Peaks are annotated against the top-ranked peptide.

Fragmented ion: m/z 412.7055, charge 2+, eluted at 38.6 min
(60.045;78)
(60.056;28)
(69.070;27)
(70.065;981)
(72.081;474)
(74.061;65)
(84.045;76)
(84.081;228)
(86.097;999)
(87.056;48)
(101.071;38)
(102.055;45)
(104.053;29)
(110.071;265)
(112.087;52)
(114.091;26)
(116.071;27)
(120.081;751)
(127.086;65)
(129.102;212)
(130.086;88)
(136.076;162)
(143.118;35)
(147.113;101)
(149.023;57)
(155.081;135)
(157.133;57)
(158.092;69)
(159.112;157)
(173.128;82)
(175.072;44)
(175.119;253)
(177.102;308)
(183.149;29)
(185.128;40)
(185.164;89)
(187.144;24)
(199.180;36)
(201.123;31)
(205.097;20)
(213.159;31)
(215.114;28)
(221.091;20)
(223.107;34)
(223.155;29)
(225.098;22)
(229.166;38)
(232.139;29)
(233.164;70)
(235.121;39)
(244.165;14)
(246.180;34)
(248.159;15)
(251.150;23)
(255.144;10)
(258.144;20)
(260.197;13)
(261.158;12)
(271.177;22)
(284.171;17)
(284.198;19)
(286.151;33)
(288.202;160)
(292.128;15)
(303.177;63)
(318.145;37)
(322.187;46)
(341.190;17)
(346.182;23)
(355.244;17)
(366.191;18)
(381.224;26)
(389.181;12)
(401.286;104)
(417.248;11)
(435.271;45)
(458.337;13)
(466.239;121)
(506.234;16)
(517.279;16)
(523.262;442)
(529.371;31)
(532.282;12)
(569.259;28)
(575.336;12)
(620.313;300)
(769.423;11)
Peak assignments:
y1 175.12
y2 232.14
y3 303.18
y4 466.24
y5 523.26
y6 620.31
b2 205.10
y1-NH3 158.09
y2-NH3 215.11
y3-NH3 286.15
y5-NH3 506.23
a2 177.10
internal PG-CO 127.09
internal PG 155.08
internal GY 221.09
internal GYA 292.13
internal PGY 318.15
internal PGYA 389.18
immonium P 70.07
immonium R-NH3 112.09
immonium F 120.08
immonium Y 136.08
Top hit: GFPGYAGR
Chance of being right: 0.99
Elemental formula: C38H53N11O10; Calculated monoisotopic mass: 823.3977 Da; Mass error: -1.5 ppm; Intensity explained: 46%; Backbone bonds with an ion: 6 of 7; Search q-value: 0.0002; Measured neutral mass: 823.396 Da

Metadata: Organism(s): Schistosoma mansoni. Sample details: material: male posterior third (back end); time: adult, 45 days after mouse infection; sex: male. Protein cleavage by trypsin.